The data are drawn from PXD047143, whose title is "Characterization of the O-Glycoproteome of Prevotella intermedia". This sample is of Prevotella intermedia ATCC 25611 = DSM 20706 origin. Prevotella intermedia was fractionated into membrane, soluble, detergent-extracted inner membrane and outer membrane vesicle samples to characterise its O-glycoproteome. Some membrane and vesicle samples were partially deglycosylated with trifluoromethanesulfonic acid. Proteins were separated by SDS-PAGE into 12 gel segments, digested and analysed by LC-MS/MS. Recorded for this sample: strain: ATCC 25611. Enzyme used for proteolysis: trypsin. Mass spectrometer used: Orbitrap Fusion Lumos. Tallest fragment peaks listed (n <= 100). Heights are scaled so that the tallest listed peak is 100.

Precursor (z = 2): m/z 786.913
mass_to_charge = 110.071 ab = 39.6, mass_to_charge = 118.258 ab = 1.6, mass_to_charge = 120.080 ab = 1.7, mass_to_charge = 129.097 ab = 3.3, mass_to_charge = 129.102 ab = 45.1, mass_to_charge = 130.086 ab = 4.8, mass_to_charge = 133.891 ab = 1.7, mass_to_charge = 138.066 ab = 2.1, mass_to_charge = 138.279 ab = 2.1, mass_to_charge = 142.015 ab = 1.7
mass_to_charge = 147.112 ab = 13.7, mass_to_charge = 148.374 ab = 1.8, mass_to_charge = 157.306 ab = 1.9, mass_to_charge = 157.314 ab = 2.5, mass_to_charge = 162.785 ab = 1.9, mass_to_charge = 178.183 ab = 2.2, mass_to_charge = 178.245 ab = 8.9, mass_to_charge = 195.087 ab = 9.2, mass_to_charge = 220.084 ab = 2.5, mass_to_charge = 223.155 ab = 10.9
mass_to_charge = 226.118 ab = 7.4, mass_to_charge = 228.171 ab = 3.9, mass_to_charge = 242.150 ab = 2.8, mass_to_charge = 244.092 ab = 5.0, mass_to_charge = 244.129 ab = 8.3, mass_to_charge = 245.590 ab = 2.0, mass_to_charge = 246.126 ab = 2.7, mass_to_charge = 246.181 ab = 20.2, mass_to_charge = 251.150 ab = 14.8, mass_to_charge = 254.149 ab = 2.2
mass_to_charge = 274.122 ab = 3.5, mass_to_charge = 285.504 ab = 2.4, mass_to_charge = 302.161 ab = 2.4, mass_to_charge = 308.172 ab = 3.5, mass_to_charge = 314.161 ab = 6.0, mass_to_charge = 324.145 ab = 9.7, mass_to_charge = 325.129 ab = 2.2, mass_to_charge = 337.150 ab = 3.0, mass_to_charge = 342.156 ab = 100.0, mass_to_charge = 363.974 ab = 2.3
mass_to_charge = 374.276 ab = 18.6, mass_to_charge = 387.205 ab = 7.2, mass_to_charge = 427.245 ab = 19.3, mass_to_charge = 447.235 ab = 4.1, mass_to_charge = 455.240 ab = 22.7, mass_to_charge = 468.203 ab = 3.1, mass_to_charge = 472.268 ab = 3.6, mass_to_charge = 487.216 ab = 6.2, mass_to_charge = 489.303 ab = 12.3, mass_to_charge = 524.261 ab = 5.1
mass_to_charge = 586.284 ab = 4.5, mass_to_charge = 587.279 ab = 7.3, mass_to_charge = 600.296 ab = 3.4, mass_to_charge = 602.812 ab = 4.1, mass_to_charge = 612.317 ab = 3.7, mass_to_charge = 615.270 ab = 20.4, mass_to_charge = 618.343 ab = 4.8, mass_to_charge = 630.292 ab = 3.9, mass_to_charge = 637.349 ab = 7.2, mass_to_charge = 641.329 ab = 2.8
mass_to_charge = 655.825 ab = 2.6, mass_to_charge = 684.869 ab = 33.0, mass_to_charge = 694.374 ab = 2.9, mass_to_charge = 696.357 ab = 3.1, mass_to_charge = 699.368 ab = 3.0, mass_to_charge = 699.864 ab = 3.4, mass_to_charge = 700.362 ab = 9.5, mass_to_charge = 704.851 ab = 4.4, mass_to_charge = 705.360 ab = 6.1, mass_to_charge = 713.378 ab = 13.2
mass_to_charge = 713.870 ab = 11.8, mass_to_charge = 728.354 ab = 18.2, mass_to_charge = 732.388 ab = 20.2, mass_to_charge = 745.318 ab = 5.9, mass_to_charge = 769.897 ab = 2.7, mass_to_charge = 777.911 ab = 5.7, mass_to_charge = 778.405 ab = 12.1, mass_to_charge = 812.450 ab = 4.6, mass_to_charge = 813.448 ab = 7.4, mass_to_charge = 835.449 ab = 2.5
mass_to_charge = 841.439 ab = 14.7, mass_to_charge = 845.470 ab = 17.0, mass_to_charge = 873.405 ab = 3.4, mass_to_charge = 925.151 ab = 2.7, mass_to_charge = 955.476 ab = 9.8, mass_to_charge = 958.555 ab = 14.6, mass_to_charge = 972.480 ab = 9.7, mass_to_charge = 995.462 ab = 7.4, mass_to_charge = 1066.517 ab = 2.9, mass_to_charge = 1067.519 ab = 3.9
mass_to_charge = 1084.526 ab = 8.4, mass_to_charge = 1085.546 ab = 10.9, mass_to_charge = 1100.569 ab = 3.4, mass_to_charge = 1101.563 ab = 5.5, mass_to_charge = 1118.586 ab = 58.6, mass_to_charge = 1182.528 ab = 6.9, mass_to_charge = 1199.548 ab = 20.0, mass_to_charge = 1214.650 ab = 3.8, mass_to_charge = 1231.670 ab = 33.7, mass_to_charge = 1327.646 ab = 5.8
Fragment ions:
mz,ion
110.07,immonium H
120.08,immonium F
129.10,y1-H2O
130.09,y1-NH3
147.11,y1
195.09,internal-GH
223.16,internal-HL-CO
228.17,y2-H2O
244.09,internal-NE
244.13,internal-DK
246.13,internal-LC(+57.02)-CO
246.18,y2
251.15,internal-HL
274.12,internal-LC(+57.02)
308.17,internal-GHL
314.16,a3
324.15,b3-H2O
342.16,b3
374.28,y3
387.21,internal-LC(+57.02)L
427.25,a4
455.24,b4
468.20,internal-GHLC(+57.02)
487.22,internal-NEDK
489.30,y4
524.26,internal-HLC(+57.02)L
587.28,a5
615.27,b5
618.34,y5
684.87,y11²⁺
700.36,a6
704.85,b12-H2O²⁺
713.38,y12²⁺
728.35,b6
732.39,y6
777.91,prec-H2O²⁺
778.41,prec-NH3²⁺
813.45,a7
841.44,b7
845.47,y7
955.48,b8
958.56,y8
1066.52,b9-H2O
1084.53,b9
1100.57,y9-H2O
1101.56,y9-NH3
1118.59,y9
1182.53,b10-NH3
1199.55,b10
1214.65,y10-NH3
1231.67,y10
1327.65,b11
Suggested sequence: FGHLC(+57.02)LLNEDKVK
Assignment confidence: high, 99%
Alternatives: -
Chemical formula: C70H113N19O20S | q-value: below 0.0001 | Neutral mass: 1571.811 Da